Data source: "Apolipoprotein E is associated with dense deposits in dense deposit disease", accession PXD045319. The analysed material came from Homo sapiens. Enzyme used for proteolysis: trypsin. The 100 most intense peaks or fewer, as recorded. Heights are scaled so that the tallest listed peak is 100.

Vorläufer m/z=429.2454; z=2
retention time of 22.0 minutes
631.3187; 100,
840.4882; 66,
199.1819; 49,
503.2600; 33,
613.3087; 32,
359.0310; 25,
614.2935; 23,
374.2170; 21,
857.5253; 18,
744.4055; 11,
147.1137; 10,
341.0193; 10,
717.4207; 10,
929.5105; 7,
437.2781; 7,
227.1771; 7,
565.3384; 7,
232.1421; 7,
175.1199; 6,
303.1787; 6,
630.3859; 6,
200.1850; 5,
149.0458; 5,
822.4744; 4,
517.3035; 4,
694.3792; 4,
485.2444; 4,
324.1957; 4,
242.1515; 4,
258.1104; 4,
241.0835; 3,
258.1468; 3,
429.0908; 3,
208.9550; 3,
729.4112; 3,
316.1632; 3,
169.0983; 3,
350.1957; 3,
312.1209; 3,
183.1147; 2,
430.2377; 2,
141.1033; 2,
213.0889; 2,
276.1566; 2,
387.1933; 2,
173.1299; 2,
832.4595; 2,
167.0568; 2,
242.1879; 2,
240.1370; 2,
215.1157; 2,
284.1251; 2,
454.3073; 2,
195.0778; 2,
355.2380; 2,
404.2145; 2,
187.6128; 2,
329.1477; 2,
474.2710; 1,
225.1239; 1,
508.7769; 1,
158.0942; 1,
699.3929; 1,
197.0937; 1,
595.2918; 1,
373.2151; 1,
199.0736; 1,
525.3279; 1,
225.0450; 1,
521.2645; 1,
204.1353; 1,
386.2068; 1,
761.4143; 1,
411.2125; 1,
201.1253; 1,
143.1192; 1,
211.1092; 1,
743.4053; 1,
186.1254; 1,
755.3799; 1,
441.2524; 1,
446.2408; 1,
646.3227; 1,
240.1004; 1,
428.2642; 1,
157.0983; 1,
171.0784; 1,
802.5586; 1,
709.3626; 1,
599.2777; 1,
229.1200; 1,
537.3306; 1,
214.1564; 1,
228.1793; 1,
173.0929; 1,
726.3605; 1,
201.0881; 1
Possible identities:
- LIQEAAGR 99%
PTMs: none
Formula: C36H64N12O12
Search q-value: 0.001
From protein: Retinal dehydrogenase 2 (ALDH1A2, O94788)
Position in protein: 270-277
Measured neutral mass: 856.476 Da
Interpreted peaks:
| m/z | ion |
|---|---|
| 158.0942 | y1-NH3 |
| 173.0929 | int(EA-CO) |
| 175.1199 | y1 |
| 187.6128 | y4^2+ |
| 199.1819 | a2 |
| 200.1850 | a2 isotope |
| 201.0881 | int(EA) |
| 214.1564 | int(IQ-CO) |
| 215.1157 | y2-NH3 |
| 227.1771 | b2 |
| 228.1793 | b2 isotope |
| 232.1421 | y2 |
| 240.1004 | int(QE-H2O) |
| 242.1515 | int(IQ) |
| 258.1104 | int(QE) |
| 303.1787 | y3 |
| 316.1632 | y6^2+ |
| 329.1477 | int(QEA) |
| 355.2380 | b3 |
| 374.2170 | y4 |
| 485.2444 | y5-H2O |
| 503.2600 | y5 |
| 613.3087 | y6-H2O |
| 614.2935 | y6-NH3 |
| 631.3187 | y6 |
| 744.4055 | y7 |